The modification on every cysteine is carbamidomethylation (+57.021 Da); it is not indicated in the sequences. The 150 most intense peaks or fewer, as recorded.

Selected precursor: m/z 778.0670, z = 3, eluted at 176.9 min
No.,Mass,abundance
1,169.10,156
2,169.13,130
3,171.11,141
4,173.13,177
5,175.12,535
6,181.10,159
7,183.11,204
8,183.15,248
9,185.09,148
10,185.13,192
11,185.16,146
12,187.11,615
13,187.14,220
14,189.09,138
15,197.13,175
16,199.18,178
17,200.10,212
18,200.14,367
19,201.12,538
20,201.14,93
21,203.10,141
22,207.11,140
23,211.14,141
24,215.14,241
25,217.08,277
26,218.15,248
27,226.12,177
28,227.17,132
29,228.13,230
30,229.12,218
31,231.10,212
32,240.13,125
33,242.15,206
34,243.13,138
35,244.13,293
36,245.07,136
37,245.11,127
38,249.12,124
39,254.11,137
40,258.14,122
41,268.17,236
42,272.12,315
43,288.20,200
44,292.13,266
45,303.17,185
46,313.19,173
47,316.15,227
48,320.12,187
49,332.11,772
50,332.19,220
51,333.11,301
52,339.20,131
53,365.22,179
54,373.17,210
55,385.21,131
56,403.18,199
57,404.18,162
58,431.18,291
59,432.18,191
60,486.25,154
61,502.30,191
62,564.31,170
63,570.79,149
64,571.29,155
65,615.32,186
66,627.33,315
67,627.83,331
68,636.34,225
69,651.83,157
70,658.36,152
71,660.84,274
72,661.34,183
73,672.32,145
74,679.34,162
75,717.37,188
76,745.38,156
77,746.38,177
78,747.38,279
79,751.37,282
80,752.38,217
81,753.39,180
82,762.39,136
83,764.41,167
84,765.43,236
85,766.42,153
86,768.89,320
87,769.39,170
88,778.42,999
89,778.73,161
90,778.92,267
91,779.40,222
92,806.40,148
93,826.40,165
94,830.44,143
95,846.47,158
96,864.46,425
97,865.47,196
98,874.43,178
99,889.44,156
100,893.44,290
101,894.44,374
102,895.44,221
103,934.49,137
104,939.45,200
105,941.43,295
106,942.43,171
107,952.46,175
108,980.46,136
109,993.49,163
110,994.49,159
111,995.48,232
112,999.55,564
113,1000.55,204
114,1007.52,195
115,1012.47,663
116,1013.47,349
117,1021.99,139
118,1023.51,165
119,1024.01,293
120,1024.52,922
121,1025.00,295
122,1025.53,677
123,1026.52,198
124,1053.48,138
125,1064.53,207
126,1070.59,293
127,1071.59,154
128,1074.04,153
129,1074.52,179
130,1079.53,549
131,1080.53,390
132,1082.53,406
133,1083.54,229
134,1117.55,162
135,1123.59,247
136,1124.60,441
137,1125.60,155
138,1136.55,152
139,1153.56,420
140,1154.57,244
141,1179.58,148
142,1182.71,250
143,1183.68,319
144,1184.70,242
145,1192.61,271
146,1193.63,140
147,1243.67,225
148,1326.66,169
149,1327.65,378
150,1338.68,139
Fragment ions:
- b2-H2O, 169.10
- y3^2+, 183.11
- b2, 187.11
- y2-H2O, 200.14
- y2-NH3, 201.12
- y2-H2O isotope, 201.14
- y2, 218.15
- internal SVG-H2O, 226.12
- internal SVG, 244.13
- b3-H2O, 268.17
- y3, 365.22
- internal EDIK, 486.25
- y5, 564.31
- y10^2+, 570.79
- y10^2+ isotope, 571.29
- y11^2+, 627.33
- y11^2+ isotope, 627.83
- y6, 679.34
- b14-NH3^2+, 745.38
- y15^2+, 874.43
- y8, 941.43
- y8 isotope, 942.43
- y9, 1012.47
- y9 isotope, 1013.47
- y18^2+, 1024.01
- y19-H2O^2+, 1064.53
- b10, 1079.53
- b10 isotope, 1080.53
- b11, 1192.61
Putative peptide: VSVGLEHIEDIKADFDQAFAK
Match confidence: confident
Molecular formula: C105H162N26O34
Theoretical neutral mass: 2331.1747 Da
Neutral mass: 2331.179 Da
Stretches of unproven order: V1-S2, G4-E6, H7-D10, D14-F15, Q17-A18, A20-K21

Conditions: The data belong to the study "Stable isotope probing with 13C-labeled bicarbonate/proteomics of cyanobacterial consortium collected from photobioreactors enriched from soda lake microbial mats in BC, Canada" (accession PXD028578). Conditions of this sample: organism: cyanobacterial consortium (Candidatus Phormidium alkaliphilum with heterotrophic bacteria); material: cell pellet; treatment: 13C-bicarbonate (2% 13C); setting: stirred photobioreactor, 16:8 h light:dark. Cleavage enzyme: trypsin. Tandem mass spectra were obtained on Q Exactive by means of HCD fragmentation.